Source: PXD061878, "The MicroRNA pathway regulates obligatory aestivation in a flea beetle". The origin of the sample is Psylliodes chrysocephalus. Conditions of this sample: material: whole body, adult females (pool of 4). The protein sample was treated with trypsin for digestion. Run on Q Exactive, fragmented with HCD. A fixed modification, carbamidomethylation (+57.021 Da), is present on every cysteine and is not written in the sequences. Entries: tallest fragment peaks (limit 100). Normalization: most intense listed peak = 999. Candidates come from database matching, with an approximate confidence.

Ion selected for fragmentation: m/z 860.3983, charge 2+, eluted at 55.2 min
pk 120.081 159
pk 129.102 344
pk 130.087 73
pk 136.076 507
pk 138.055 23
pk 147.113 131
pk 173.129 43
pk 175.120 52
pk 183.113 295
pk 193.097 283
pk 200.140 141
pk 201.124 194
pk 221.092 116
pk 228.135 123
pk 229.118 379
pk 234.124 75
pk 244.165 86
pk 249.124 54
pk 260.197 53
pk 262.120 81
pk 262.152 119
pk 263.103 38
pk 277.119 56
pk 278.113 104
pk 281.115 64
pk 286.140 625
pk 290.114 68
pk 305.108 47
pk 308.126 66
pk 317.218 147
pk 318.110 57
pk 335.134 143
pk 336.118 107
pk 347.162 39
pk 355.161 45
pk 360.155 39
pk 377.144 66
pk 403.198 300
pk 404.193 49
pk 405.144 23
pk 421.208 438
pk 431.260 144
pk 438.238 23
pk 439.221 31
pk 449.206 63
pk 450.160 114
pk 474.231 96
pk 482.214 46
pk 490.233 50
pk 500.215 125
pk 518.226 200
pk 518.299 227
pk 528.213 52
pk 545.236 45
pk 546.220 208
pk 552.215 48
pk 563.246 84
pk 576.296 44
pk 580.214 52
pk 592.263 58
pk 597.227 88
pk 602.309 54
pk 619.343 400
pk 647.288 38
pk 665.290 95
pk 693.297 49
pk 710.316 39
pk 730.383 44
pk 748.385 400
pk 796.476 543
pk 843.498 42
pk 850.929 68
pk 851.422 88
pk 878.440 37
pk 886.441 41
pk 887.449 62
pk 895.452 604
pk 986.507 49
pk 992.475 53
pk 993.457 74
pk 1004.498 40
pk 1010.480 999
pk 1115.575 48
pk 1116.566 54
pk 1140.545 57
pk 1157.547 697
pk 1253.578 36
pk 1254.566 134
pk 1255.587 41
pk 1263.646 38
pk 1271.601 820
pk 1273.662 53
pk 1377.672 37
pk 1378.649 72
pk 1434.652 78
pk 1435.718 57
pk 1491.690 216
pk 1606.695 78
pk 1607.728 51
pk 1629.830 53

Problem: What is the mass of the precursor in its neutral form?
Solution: Subtract 1.00728 from the m/z and multiply the result by 2: 1718.782 Da.

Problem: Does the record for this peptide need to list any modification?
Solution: No reportable modification.

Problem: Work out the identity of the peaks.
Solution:
y1+	147.113
y2+	260.197
y3+	317.218
y4+	431.260
y5+	518.299
y6+	619.343
y7+	748.385
y8+	895.452
y9+	1010.480
y10+	1157.547
y11+	1271.601
y12+	1434.652
y13+	1491.690
y14+	1606.695
b2+	229.118
b3+	286.140
b4+	449.206
b5+	563.246
b6+	710.316
y1-H2O+	129.102
y1-NH3+	130.087
y6-NH3+	602.309
y8-H2O++	439.221
y9-H2O+	992.475
y9-NH3+	993.457
y11-H2O+	1253.578
y11-NH3+	1254.566
b5-H2O+	545.236
b5-NH3+	546.220
a2+	201.124
a4+	421.208
GY-CO internal	193.097
GY internal	221.092
NF-CO internal	234.124
FE-CO internal	249.124
NF internal	262.120
FD internal	263.103
FE internal	277.119
YN internal	278.113
GYN internal	335.134
DGY internal	336.118
TSNG internal	360.155
NFD internal	377.144
DGYN internal	450.160
imm(F)	120.081
imm(Y)	136.076

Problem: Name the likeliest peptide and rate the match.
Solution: LDGYNFDFETSNGIK (prob. 99%)

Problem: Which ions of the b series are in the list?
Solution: b2, b3, b4, b5 and b6.